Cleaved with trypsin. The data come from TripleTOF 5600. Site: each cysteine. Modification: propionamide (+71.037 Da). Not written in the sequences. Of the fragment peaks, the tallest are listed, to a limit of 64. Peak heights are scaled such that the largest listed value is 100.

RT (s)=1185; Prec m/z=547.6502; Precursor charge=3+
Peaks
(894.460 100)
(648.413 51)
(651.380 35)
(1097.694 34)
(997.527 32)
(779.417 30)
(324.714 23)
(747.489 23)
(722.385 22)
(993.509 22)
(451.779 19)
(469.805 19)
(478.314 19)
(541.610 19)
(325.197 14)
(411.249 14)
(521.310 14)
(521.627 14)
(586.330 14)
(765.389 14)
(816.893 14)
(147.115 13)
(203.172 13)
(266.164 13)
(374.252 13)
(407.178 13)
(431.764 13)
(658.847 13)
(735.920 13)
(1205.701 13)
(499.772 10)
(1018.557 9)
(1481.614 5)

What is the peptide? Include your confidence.
AVHKLVVDGAYEVIK
Confidence: confident, 99%

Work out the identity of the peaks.
- y8, 894.460
- b6, 648.413
- y5, 651.380
- y7, 779.417
- b6++, 324.714
- b7, 747.489
- y9, 993.509
- VHKL internal, 478.314
- y1, 147.115
- HK internal, 266.164
- b7++, 374.252
- b8++, 431.764
- y13++, 735.920
- y11, 1205.701